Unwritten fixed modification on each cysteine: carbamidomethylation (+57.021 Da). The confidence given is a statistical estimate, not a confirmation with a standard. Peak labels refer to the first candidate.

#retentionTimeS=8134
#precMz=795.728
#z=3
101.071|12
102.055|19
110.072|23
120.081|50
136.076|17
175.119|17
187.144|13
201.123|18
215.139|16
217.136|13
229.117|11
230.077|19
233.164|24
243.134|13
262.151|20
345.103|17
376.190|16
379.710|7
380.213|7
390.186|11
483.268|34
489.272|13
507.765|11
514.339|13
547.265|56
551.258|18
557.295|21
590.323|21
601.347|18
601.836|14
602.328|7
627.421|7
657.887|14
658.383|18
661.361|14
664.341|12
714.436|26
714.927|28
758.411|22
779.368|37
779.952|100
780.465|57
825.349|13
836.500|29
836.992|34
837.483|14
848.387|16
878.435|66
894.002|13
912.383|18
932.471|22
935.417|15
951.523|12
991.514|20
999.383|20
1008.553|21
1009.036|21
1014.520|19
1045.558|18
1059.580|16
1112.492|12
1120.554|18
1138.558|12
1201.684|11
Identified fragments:
imm(Q) 101.07
imm(F) 120.08
imm(Y) 136.08
y1 175.12
a2 233.16
b3 376.19
y4-CH4SO 483.27
y4 547.27
y6 825.35
y7-CH4SO 848.39
y7 912.38
y8-CH4SO 935.42
b10-H2O 1014.52
y9 1112.49
Peptide call: FLDSNALGLTVAALSSYDPQM[+15.9949]R (0.90)
Matched intensity: 24%
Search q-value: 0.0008
Observed mass: 2384.162 Da
Residues whose order the peaks leave open: F1-D3, S4-A13, L14-S15, Y17-D18, P19-M21

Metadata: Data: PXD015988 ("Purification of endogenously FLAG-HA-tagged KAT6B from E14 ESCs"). Organism: Mus musculus. Sample conditions: strain: E14 embryonic stem cells; material: nuclear extract; genotype: endogenous N-terminal FLAG-HA-tagged Kat6b; treatment: FLAG affinity purification, bait KAT6B; extract: anti-FLAG pull-down eluate, in-gel trypsin digest. The enzyme used for digestion was trypsin. Measured on Orbitrap Fusion Lumos (HCD).